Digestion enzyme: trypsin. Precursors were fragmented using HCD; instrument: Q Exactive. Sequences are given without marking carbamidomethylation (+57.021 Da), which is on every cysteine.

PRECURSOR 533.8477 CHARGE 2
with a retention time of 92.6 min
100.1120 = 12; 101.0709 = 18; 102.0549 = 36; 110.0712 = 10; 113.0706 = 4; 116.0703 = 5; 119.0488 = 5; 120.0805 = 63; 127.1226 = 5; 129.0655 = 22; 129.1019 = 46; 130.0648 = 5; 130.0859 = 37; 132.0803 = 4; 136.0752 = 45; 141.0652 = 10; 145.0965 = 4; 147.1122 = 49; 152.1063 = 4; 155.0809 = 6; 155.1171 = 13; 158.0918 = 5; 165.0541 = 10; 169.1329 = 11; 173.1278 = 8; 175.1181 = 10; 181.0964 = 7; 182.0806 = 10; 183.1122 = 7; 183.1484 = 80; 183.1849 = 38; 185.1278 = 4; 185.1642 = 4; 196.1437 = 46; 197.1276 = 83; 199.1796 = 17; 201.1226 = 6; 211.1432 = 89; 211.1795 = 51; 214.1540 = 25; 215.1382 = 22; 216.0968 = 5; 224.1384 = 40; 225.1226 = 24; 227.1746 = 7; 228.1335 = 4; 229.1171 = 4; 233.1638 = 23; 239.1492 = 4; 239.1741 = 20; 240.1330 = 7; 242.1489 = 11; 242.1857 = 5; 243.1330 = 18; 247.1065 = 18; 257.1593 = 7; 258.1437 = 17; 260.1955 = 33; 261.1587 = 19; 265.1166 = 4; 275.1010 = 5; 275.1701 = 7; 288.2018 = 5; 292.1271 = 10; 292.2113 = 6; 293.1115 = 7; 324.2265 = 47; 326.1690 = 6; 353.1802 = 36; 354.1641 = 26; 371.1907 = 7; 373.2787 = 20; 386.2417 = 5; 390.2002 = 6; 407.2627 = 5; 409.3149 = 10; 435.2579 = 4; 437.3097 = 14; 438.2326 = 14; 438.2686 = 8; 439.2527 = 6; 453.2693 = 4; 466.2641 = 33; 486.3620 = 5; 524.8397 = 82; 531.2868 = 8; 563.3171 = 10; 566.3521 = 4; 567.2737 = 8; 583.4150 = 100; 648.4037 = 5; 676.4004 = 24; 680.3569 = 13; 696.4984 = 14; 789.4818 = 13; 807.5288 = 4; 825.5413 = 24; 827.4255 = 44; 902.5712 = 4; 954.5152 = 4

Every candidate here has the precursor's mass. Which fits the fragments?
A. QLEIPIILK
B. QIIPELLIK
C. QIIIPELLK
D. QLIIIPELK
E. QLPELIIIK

The answer is A, QLEIPIILK. Matched ions (b and y): 10 for A, 6 for B, 5 for C, 4 for D and 6 for E.

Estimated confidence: 99%
Labelled peaks: 583.4150 y5, 524.8397 parent-H2O²⁺, 147.1122 y1, 324.2265 internal-IPI, 129.1019 y1-H2O, 224.1384 b2-H2O, 130.0859 y1-NH3, 353.1802 b3-H2O, 102.0549 immonium E, 260.1955 y2, 466.2641 b4-H2O, 354.1641 b3-NH3, 214.1540 a2, 676.4004 b6-H2O, 225.1226 b2-NH3, 825.5413 y7, 373.2787 y3, 101.0709 a1, 437.3097 internal-IPII, 696.4984 y6, 789.4818 b7-H2O, 242.1489 b2, 563.3171 b5-H2O, 371.1907 b3, 292.2113 y5²⁺, 242.1857 y2-H2O, 486.3620 y4, 453.2693 internal-LEIP, 902.5712 b8-H2O, 807.5288 y7-H2O